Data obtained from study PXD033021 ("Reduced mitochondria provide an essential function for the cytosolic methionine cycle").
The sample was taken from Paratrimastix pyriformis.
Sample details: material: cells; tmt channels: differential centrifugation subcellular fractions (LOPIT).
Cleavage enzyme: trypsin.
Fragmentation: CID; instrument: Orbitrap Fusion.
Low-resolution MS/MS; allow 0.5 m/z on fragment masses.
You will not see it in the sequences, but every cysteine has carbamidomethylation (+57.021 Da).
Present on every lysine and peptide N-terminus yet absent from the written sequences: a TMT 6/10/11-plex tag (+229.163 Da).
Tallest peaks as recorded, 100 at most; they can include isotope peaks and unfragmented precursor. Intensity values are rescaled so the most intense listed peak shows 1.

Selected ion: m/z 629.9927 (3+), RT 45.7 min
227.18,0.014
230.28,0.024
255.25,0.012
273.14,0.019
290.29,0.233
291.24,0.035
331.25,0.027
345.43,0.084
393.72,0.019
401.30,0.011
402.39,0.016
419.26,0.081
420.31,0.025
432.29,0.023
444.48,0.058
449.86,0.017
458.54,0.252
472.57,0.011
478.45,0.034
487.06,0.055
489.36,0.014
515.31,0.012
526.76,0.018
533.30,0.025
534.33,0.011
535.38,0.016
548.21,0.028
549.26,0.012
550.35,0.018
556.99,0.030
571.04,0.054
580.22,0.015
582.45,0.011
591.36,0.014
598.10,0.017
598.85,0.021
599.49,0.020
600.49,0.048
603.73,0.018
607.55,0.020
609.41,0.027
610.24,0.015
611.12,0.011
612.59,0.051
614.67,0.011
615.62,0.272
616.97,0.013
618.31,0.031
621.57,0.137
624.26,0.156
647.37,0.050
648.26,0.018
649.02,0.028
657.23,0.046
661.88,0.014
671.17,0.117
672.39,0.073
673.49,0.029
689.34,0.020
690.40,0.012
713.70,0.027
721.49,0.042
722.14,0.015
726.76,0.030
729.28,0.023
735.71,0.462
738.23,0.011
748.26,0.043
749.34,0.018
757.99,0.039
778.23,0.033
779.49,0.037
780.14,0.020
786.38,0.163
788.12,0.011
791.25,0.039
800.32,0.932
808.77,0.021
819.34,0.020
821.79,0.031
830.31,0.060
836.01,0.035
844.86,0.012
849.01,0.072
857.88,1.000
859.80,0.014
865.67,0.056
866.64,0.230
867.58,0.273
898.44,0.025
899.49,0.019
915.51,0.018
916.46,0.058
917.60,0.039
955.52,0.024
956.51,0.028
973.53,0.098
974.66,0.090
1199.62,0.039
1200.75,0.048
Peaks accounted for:
| m/z | ion |
|---|---|
| 290.29 | y2 |
| 419.26 | y3 |
| 548.21 | y4 |
| 647.37 | y5 |
| 916.46 | y8 |
| 973.53 | y9 |
| 1199.62 | y11 |
| 600.49 | y11^2 |
| 779.49 | y14^2 |
| 331.25 | b1 |
| 432.29 | b2 |
| 533.30 | b3 |
| 345.43 | b4^2 |
| 786.38 | b5 |
| 571.04 | b9^2 |
| 621.57 | b10^2 |
| 671.17 | b11^2 |
| 735.71 | b12^2 |
| 800.32 | b13^2 |
| 857.88 | b14^2 |
| 956.51 | y9-17 |
| 458.54 | b6^2 or y8^2 |
| 624.26 | parent-18^3 |
| 420.31 | y3 iso1 |
| 534.33 | b3 iso1 |
| 549.26 | y4 iso1 |
| 648.26 | y5 iso1 |
| 917.60 | y8 iso1 |
Top candidate: TTTRPEGPATVEEDR
Match confidence: high, 99%
Mods: only the fixed ones
Chemical formula: C75[13C]4H131N22[15N]O30
Theoretical neutral mass: 1886.9537 Da
Precursor mass error: +1.4 ppm
Share of listed intensity explained: 62%
Backbone bonds with an ion: 13 of 14
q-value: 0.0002
Source protein: phenylalanine--tRNA ligase (PAPYR_881, A0ABQ8UT16)
Position in protein: 557-571
Measured neutral mass: 1886.956 Da
Stretches of unproven order: P8-A9